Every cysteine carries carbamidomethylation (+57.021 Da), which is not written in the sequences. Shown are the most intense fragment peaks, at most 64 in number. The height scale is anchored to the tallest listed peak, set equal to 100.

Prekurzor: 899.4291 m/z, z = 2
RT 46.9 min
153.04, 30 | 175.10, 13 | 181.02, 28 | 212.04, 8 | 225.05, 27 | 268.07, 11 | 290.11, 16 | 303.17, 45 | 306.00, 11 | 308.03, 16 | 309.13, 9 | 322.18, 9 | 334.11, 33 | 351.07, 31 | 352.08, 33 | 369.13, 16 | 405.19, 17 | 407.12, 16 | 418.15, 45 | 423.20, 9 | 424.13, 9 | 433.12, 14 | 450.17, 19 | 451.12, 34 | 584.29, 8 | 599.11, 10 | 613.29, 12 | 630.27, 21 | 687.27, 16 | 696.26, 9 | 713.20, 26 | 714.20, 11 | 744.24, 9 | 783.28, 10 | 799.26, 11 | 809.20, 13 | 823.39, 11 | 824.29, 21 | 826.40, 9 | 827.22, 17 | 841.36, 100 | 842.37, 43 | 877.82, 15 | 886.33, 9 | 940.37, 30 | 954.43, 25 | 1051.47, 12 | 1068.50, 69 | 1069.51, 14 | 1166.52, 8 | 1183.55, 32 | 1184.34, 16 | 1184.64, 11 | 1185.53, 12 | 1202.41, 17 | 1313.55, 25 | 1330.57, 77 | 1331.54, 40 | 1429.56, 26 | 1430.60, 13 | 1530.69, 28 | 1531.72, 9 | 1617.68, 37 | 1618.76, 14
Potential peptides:
- (+43.01)-HSTVFDNLPNPDDRK, probability 90%
Explained intensity: 69%
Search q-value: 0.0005
Precursor neutral mass: 1796.844 Da
Residues whose order the peaks leave open: P11-D12, R14-K15
Identified fragments: 303.17 (y2+); 418.15 (y3+); 630.27 (y5+); 744.24 (y6+); 841.36 (y7+); 954.43 (y8+); 1068.50 (y9+); 1183.55 (y10+); 1330.57 (y11+); 1429.56 (y12+); 1530.69 (y13+); 1617.68 (y14+); 181.02 (b1+); 268.07 (b2+); 369.13 (b3+); 613.29 (y5-NH3+); 823.39 (y7-H2O+); 824.29 (y7-NH3+); 1051.47 (y9-NH3+); 1166.52 (y10-NH3+); 1313.55 (y11-NH3+); 351.07 (b3-H2O+); 450.17 (b4-H2O+); 713.20 (b6-NH3+); 827.22 (b7-NH3+); 940.37 (b8-NH3+); 153.04 (a1+); 826.40 (b14++ or b7-H2O+); 714.20 (b6-NH3+ isotope); 842.37 (y7+ isotope); 1069.51 (y9+ isotope); 1331.54 (y11+ isotope); 1430.60 (y12+ isotope); 1531.72 (y13+ isotope); 1618.76 (y14+ isotope)

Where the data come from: The digest was prepared with trypsin. Fragmentation | HCD. Fragment tolerance: 0.5 m/z.